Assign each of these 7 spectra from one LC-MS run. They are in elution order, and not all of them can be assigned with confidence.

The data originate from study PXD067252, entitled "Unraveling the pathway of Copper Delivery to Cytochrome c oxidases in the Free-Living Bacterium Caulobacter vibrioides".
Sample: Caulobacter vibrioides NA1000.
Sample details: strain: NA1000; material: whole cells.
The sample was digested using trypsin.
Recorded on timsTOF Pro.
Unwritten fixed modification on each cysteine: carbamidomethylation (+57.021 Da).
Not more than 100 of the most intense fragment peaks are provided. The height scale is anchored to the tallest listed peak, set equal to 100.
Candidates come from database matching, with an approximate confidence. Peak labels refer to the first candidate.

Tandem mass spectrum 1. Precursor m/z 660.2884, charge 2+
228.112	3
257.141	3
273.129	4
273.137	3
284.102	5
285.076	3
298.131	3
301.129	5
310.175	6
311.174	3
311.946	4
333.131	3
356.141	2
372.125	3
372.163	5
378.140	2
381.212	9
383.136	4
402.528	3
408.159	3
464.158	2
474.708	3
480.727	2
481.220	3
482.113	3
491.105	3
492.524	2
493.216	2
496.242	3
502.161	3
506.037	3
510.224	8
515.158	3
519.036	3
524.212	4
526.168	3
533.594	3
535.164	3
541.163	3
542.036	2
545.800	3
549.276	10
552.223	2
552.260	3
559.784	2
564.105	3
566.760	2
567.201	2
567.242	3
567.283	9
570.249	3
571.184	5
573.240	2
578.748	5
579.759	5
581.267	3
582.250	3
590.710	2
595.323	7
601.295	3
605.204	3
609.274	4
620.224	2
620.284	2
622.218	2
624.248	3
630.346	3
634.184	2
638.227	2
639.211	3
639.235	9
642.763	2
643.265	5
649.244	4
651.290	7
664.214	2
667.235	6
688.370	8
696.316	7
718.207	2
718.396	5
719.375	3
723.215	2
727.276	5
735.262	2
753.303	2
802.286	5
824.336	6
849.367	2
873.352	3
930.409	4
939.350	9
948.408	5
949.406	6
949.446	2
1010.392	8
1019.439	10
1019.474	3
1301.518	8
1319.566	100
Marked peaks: 310.175 = y2 +YK | 381.212 = y3 +A | 496.242 = y4 +N(deam) | 567.283 = y5 +A | 696.316 = y6 +E | 948.408 = y8 +HD | 474.708 = y8^2 | 1019.439 = y9 +A | 510.224 = y9^2 | 578.748 = y10^2 +H | 301.129 = b2 +YH | 372.163 = b3 +A | 624.248 = b5 +HD | 753.303 = b6 +E | 824.336 = b7 +A | 939.350 = b8 +N(deam) | 1010.392 = b9 +A | 930.409 = y8-H2O | 570.249 = y10-NH3^2 | 273.137 = a2 | 651.290 = parent-H2O^2 | 1319.566 = parent | 949.406 = y8 isotope
Peptide candidates:
1. YHAHDEAN(deam)AYK | 99%
Chemical formula: C58H78N16O20 | Intensity explained: 46% | Backbone bonds with an ion: 8 of 10 | Order taken from the database: H4-D5, Y10-K11

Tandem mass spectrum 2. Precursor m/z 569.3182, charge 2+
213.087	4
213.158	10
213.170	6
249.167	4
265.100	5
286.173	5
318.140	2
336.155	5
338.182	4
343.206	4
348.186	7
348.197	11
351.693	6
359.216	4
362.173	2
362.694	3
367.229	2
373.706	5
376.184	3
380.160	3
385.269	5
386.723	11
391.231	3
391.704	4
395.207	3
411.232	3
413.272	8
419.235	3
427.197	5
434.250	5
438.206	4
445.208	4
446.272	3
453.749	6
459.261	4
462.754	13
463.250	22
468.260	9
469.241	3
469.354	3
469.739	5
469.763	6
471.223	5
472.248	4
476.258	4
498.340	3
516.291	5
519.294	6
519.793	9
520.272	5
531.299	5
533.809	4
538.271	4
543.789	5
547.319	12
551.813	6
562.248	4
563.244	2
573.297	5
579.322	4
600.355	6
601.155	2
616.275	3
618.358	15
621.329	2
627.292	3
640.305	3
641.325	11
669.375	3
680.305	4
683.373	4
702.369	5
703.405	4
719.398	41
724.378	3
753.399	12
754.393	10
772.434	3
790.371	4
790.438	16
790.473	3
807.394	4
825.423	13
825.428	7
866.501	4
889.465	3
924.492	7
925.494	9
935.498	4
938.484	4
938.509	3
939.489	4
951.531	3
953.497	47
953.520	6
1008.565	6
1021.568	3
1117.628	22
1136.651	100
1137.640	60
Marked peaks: 446.272 = y4 | 547.319 = y5 +T | 618.358 = y6 +A | 719.398 = y7 +T | 790.438 = y8 +A | 953.497 = y9 +Y | 348.197 = b3 +AIY | 419.235 = b4 +A | 520.272 = b5 +T | 600.355 = y6-H2O | 702.369 = y7-NH3 | 351.693 = y7-NH3^2 | 772.434 = y8-H2O | 386.723 = y8-H2O^2 | 935.498 = y9-H2O | 468.260 = y9-H2O^2 | 573.297 = b6-H2O | 391.231 = a4 | 336.155 = int YAT
Peptide candidates:
1. AIYATATGNKK | 99%
Chemical formula: C50H84N14O16 | Intensity explained: 27% | Backbone bonds with an ion: 6 of 10 | Order taken from the database: A1-I2, G8-K11

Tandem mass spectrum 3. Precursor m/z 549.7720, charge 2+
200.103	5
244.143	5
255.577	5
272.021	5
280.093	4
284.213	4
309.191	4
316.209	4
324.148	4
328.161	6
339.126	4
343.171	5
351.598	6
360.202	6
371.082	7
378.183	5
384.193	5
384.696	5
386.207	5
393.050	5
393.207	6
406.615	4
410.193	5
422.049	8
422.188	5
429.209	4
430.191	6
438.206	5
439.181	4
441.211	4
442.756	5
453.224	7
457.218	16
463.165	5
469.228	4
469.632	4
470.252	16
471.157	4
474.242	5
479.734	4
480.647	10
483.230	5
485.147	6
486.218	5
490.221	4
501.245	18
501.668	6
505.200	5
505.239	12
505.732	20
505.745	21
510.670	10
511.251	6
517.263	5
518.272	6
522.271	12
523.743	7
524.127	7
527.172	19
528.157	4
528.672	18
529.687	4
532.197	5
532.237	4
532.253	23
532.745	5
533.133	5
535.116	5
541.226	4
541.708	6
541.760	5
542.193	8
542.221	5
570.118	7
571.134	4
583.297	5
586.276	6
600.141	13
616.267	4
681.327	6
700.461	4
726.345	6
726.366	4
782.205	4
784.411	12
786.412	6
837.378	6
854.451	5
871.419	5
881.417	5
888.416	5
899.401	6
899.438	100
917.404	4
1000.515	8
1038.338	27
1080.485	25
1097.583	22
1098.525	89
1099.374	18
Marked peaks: none
Peptide candidates: no reliable match

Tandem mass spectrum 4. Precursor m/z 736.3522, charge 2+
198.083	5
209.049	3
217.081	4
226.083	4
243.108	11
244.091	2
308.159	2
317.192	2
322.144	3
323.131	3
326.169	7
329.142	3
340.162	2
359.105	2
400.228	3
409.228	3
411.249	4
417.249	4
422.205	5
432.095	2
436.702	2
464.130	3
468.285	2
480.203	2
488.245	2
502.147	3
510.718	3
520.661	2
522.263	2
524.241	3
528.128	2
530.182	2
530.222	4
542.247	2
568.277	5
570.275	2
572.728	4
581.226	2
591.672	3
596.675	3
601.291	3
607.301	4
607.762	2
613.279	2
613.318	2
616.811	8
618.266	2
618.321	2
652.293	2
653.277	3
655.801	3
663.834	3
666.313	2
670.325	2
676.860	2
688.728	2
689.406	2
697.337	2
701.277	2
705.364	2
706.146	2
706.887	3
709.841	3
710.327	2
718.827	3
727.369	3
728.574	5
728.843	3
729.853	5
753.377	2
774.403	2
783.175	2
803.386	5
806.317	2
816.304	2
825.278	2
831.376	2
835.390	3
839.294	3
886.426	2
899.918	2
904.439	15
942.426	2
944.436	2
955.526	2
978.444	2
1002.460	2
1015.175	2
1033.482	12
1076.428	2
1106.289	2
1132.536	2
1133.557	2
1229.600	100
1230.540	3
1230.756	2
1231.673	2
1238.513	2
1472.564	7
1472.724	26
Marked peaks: 417.249 = y4 | 803.386 = y8 | 904.439 = y9 +T | 1033.482 = y10 +E | 1132.536 = y11 +V | 1229.600 = y12 +P | 243.108 = b2 +NQ | 340.162 = b3 +P | 568.277 = b5 +VE | 886.426 = y9-H2O | 670.325 = y13-H2O^2 | 226.083 = b2-NH3 | 323.131 = b3-NH3 | 422.205 = b4-NH3 | 652.293 = b6-NH3 | 217.081 = int TD | 308.159 = int PVE-H2O | 326.169 = int PVE | 542.247 = int PVETD
Peptide candidates:
1. NQPVETDAAQ(deam)QAAK | 80%
2. other | 20%

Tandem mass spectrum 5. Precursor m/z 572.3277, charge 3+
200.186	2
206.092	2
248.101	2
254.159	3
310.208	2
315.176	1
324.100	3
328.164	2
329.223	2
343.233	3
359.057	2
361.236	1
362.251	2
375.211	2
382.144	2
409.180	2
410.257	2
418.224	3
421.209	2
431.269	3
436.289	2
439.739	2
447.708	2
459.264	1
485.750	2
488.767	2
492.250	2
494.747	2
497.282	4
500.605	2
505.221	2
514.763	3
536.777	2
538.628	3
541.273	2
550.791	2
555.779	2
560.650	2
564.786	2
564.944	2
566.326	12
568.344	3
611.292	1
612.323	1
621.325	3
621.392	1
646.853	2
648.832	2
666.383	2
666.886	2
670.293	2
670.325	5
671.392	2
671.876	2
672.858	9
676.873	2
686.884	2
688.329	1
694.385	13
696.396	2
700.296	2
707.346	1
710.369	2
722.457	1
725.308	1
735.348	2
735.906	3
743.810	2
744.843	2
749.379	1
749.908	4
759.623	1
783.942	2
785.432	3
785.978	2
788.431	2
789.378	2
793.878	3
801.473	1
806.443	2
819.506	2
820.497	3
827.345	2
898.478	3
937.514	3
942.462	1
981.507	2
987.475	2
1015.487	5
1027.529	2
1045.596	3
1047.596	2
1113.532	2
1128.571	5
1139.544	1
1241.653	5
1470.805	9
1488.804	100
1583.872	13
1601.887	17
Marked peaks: 621.392 = y5 | 722.457 = y6 +T | 819.506 = y7 +P | 410.257 = y7^2 | 1045.596 = y9 +PE | 694.385 = y12^2 +GER | 1488.804 = y13 +T | 1601.887 = y14 +L | 497.282 = b9^2 | 1241.653 = b11 +TF | 621.325 = b11^2 | 343.233 = y3-H2O | 801.473 = y7-H2O | 1470.805 = y13-H2O | 735.906 = y13-H2O^2 | 1583.872 = y14-H2O | 310.208 = b3-H2O | 439.739 = b8-H2O^2 | 488.767 = b9-NH3^2 | 612.323 = b11-H2O^2 | 566.326 = parent-H2O^3 | 459.264 = int PTFL
Peptide candidates:
1. LLTGERPEPTFLITK | 95%
Chemical formula: C79H131N19O23 | Intensity explained: 54% | Backbone bonds with an ion: 8 of 14 | Order taken from the database: G4-R6, P7-E8, L12-K15

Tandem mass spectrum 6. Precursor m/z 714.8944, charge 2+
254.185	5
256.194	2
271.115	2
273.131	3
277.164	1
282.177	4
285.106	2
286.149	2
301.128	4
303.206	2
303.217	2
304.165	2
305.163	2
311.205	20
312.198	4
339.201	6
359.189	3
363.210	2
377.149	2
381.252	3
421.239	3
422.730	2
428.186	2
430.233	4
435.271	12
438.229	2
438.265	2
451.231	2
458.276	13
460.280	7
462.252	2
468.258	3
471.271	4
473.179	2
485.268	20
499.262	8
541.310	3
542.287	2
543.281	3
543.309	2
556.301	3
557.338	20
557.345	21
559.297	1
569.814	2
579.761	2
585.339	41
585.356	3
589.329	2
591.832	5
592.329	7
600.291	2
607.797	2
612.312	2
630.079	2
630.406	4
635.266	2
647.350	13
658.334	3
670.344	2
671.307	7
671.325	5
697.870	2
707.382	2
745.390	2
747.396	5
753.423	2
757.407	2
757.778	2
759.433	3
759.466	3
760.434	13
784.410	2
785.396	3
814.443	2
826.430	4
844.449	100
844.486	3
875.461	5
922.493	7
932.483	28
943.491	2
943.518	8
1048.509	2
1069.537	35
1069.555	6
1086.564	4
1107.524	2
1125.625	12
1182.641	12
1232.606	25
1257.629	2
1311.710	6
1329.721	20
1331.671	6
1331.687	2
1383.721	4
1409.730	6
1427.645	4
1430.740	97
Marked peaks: 460.280 = y4 | 589.329 = y5 +E | 747.396 = y7 +AS | 844.449 = y8 +P | 422.730 = y8^2 | 943.518 = y9 +V | 1125.625 = y11 +VT(-h2o) | 1182.641 = y12 +G | 591.832 = y12^2 | 1329.721 = y13 +F | 304.165 = b3 +VFG | 585.339 = b6 +VT(-h2o)V | 753.423 = b8 +PA | 826.430 = y8-H2O | 1311.710 = y13-H2O | 286.149 = b3-H2O | 468.258 = b5-H2O | 557.345 = a6 | 339.201 = int GVT(-h2o)V | 592.329 = y12^2 isotope
Peptide candidates:
1. VFGVT(-h2o)VPASELATR | 90%
Chemical formula: C65H105N17O19 | Intensity explained: 35% | Backbone bonds with an ion: 9 of 13 | Order taken from the database: V4-T5, L11-R14

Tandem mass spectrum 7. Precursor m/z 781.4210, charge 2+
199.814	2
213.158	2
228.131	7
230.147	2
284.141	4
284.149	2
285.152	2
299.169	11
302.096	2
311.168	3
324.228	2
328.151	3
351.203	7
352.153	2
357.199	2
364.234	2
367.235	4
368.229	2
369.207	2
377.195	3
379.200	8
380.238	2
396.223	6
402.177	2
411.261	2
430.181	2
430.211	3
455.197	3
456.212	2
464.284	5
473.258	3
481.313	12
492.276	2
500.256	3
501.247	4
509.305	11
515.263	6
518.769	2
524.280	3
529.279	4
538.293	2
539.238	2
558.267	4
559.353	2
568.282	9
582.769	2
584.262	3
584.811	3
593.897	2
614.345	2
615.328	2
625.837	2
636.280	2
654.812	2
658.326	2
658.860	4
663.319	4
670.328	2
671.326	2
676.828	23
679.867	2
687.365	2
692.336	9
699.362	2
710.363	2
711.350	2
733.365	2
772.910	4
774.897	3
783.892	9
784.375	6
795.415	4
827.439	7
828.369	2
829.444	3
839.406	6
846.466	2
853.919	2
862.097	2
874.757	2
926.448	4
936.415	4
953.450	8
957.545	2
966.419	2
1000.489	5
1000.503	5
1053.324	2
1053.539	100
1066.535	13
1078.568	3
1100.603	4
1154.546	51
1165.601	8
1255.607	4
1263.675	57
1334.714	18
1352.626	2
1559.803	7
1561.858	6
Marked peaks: 827.439 = y7 | 1053.539 = y9 +PE | 1263.675 = y11 +PI | 1334.714 = y12 +A | 228.131 = b2 +LN | 299.169 = b3 +A | 396.223 = b4 +P | 509.305 = b5 +I | 518.769 = y9-NH3^2 | 658.860 = y12-H2O^2 | 379.200 = b4-NH3 | 492.276 = b5-NH3 | 368.229 = a4 | 481.313 = a5 | 772.910 = parent-NH3^2 | 328.151 = int PET
Peptide candidates:
1. LNAPIPETTFGVFR | 30%
2. other | 70%